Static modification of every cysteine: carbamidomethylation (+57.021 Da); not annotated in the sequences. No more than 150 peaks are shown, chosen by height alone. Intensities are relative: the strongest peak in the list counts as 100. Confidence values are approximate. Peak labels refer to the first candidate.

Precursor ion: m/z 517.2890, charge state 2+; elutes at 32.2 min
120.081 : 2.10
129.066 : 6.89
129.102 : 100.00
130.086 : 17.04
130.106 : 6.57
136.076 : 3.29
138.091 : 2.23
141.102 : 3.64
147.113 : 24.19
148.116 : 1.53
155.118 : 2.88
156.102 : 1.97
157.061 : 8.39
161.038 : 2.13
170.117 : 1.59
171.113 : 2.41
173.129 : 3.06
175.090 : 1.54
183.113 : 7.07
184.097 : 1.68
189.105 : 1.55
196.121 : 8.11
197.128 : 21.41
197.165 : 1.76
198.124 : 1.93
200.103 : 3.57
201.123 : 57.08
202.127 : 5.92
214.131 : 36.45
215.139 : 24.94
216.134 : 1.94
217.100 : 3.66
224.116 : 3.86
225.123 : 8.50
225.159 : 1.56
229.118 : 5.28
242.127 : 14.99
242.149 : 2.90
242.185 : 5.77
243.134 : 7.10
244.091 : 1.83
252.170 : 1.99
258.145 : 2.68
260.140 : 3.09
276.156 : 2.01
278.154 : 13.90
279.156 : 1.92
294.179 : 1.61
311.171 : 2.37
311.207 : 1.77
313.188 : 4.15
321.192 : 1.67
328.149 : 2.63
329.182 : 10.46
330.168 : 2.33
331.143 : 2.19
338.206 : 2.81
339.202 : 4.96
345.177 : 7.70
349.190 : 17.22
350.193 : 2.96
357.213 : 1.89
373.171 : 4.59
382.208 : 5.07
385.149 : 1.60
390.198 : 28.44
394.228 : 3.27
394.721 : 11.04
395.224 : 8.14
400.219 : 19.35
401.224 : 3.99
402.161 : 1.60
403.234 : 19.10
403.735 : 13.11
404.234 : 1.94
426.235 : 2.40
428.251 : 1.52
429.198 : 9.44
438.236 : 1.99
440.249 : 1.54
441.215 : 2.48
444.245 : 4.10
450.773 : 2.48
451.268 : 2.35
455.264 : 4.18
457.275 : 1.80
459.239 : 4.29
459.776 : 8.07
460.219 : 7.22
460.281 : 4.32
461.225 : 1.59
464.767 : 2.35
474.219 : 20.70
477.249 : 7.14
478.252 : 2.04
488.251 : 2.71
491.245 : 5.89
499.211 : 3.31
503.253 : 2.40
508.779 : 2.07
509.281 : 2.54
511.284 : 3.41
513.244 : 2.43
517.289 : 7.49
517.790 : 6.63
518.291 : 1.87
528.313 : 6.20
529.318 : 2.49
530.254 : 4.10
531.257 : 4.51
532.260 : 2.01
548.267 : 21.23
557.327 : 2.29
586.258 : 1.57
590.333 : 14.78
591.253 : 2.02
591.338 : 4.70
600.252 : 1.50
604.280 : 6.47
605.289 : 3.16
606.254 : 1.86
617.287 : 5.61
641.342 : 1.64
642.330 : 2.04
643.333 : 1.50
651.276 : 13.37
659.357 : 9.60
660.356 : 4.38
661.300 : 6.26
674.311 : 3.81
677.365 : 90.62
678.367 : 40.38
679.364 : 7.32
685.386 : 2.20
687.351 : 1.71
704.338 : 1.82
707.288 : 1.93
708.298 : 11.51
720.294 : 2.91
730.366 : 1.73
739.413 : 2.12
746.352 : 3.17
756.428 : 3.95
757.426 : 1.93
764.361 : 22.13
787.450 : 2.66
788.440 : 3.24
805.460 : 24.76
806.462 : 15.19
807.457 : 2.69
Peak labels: 147.113 = y_1; 278.154 = y_2; 349.190 = y_3; 477.249 = y_4; 590.333 = y_5; 677.365 = y_6; 805.460 = y_7; 403.234 = y_7²⁺; 229.118 = b_2; 357.213 = b_3; 444.245 = b_4; 557.327 = b_5; 685.386 = b_6; 756.428 = b_7; 129.102 = y_1-H2O; 130.086 = y_1-NH3; 260.140 = y_2-H2O; 459.239 = y_4-H2O; 460.219 = y_4-NH3; 659.357 = y_6-H2O; 787.450 = y_7-H2O; 788.440 = y_7-NH3; 394.228 = y_7-H2O²⁺; 394.721 = y_7-NH3²⁺; 438.236 = y_8-NH3²⁺; 339.202 = b_3-H2O; 426.235 = b_4-H2O; 201.123 = a_2; 508.779 = p-NH3²⁺; 517.289 = p²⁺; 311.171 = int. SLQ-H2O; 313.188 = int. LQA; 329.182 = int. SLQ; 331.143 = int. QAM; 400.219 = int. SLQA; 457.275 = int. KSLQ; 130.106 = y_1-H2O 13C; 148.116 = y_1 13C; 202.127 = a_2 13C; 279.156 = y_2 13C; 350.193 = y_3 13C; 395.224 = y_7-NH3²⁺ 13C; 401.224 = int. SLQA 13C; 403.735 = y_7²⁺ 13C; 404.234 = y_7²⁺ 13C2; 461.225 = y_4-NH3 13C; 478.252 = y_4 13C; 509.281 = p-NH3²⁺ 13C; 517.790 = p²⁺ 13C; 518.291 = p²⁺ 13C2; 591.338 = y_5 13C; 660.356 = y_6-H2O 13C; 678.367 = y_6 13C; 679.364 = y_6 13C2; 757.426 = b_7 13C; 806.462 = y_7 13C
Candidate peptides:
- [Acetyl]-VSKSLQAMK, confident
Modifications: acetylation on the N-terminus; Elemental formula: C44H80N12O14S; Error: -0.3 ppm; Intensity explained: 57%; Bond coverage: 7 of 8; Protein match: Calcium-binding protein 39-like (CAB39L, Q9H9S4); Position in protein: 42-50

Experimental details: The sample analysed here came from Homo sapiens. The data were collected using HCD fragmentation.